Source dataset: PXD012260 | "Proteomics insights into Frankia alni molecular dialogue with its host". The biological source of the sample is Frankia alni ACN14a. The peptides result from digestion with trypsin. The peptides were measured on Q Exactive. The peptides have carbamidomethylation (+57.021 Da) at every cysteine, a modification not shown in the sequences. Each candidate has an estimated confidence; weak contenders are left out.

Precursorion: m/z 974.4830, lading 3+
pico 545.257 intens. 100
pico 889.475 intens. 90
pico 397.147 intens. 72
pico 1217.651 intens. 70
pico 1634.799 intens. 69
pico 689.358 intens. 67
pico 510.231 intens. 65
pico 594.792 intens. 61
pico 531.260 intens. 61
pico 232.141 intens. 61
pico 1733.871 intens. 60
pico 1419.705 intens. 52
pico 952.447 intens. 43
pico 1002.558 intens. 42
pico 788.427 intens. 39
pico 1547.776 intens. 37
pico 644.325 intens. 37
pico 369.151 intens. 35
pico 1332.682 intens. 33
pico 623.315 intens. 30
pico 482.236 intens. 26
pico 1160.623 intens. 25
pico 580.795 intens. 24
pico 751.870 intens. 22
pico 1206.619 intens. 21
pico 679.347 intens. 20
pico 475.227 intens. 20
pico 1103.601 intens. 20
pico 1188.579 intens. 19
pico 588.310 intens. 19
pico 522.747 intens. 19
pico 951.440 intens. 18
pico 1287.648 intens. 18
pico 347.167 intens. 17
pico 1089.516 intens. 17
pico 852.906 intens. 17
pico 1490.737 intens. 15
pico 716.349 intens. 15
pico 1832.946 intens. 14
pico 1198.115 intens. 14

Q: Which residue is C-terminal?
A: That is arginine (R).

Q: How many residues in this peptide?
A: It contains 29 residues.

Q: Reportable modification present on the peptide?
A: No, nothing to report.

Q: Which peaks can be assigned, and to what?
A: 232.141 = y2 +GR; 347.167 = y3 +D; 475.227 = y4 +Q; 588.310 = y5 +L; 689.358 = y6 +T; 788.427 = y7 +V; 889.475 = y8 +T; 1002.558 = y9 +L; 1103.601 = y10 +T; 1160.623 = y11 +G; 1217.651 = y12 +G; 1332.682 = y13 +D; 1419.705 = y14 +S; 1490.737 = y15 +A; 1547.776 = y16 +G; 1634.799 = y17 +S; 1733.871 = y18 +V; 1832.946 = y19 +V; 1206.619 = y24^2+; 397.147 = b4; 510.231 = b5 +I; 623.315 = b6 +L; 952.447 = b9 +TNN; 1089.516 = b10 +H; 545.257 = b10^2+; 1188.579 = b11 +V; 594.792 = b11^2+; 1287.648 = b12 +V; 644.325 = b12^2+; 716.349 = b14^2+ +SG; 751.870 = b15^2+ +A; 852.906 = b17^2+ +SD; 951.440 = b20-H2O^2+; 369.151 = a4; 482.236 = a5

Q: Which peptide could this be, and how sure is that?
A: SDGHILTNNHVVSGASDGGTLTVTLQDGR
Match confidence: near certain, 99%
Other contenders: none